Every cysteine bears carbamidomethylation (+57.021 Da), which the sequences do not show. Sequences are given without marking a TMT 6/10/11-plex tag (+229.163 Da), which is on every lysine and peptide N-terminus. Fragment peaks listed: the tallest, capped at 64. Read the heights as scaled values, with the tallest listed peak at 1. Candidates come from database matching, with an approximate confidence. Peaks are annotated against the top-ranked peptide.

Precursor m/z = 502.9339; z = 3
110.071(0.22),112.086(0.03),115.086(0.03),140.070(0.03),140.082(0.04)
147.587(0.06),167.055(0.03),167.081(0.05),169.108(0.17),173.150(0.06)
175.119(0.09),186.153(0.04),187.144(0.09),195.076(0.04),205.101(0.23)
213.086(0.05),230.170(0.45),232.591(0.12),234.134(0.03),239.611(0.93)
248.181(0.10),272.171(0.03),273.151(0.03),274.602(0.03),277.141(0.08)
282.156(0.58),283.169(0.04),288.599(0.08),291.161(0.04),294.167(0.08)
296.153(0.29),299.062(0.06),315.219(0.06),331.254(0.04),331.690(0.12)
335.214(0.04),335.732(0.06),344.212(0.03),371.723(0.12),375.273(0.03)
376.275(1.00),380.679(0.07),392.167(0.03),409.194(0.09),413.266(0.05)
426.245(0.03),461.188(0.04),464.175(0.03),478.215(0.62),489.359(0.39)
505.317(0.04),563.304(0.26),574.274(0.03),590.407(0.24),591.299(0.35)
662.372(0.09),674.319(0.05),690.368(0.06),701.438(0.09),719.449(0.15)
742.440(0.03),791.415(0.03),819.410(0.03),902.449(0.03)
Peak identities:
y1	175.119
y4++	239.611
y5++	296.153
y4-NH3	461.188
y4	478.215
y5-NH3	574.274
y5	591.299
y7	819.410
y8-H2O	902.449
Putative peptide: RSNTLDIMDGR - favoured

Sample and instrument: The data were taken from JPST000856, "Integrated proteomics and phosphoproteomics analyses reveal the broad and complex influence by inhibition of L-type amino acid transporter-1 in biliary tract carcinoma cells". Taxonomy: Homo sapiens. The sample: strain: HuCCT1; material: biliary tract cancer cells; extract: IMAC phosphopeptide enrichment. enzyme=trypsin. The measurements were made on Q Exactive.